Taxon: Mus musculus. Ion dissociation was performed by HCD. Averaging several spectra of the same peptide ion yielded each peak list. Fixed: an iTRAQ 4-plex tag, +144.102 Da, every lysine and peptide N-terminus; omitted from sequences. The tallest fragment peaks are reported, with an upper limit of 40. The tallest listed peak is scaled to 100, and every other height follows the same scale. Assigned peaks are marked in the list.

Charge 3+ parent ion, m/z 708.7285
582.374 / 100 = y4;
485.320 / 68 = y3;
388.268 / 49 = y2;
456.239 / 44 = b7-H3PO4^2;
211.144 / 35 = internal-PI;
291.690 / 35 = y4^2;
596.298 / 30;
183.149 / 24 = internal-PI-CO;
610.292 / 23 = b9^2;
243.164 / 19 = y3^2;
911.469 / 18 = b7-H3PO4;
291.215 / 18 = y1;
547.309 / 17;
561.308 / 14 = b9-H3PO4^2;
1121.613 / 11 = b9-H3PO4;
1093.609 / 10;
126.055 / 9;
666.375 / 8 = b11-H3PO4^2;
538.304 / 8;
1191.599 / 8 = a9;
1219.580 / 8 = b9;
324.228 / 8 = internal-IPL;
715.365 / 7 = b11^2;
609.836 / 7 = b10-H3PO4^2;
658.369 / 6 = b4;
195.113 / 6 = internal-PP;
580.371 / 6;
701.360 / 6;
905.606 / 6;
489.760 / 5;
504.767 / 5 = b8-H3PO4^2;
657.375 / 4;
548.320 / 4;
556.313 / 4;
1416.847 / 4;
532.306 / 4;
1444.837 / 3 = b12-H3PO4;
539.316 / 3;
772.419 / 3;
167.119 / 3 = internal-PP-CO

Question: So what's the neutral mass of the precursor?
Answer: From (m/z − 1.00728) × 3 we get 2123.164 Da.

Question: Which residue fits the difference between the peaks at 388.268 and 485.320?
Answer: For a gap of 97.052, the match is proline (P), with residue mass 97.053.

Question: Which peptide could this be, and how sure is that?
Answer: LDERPSS(+79.97)PIPLLPPPK (0.85) or LDERPS(+79.97)SPIPLLPPPK (0.10)
The fragments leave the site open.

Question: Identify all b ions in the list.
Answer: b4, b9 and b11.